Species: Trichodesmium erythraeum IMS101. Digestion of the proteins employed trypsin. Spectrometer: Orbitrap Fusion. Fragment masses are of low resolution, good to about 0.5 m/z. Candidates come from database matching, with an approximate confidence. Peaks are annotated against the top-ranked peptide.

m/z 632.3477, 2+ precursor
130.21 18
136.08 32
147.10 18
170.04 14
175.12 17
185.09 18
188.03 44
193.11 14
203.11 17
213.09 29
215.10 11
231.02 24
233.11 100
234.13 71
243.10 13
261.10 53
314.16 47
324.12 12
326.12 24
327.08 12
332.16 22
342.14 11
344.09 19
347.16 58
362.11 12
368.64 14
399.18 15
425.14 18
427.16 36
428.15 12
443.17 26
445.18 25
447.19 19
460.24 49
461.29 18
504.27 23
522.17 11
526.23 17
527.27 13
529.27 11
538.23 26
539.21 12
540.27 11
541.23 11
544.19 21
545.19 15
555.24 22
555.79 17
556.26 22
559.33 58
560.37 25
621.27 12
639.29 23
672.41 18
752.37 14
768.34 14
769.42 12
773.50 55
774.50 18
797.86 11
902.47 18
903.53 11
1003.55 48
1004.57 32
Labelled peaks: 147.10 is y1 +K, 234.13 is y2 +S, 347.16 is y3 +L, 460.24 is y4 +L, 559.33 is y5 +V, 672.41 is y6 +I, 773.50 is y7 +T, 902.47 is y8 +E, 1003.55 is y9 +T, 261.10 is b2 +ME, 362.11 is b3 +T, 243.10 is b2-H2O, 344.09 is b3-H2O, 233.11 is a2, 461.29 is y4 M+1, 560.37 is y5 M+1, 774.50 is y7 M+1, 903.53 is y8 M+1, 1004.57 is y9 M+1
Call: METETIVLLSK
Est. probability: 0.99
Also possible: none close
Elemental formula: C55H98N12O19S; Calculated mass: 1262.6792 Da; Mass error: +1.3 ppm; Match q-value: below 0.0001; Species: Trichodesmium erythraeum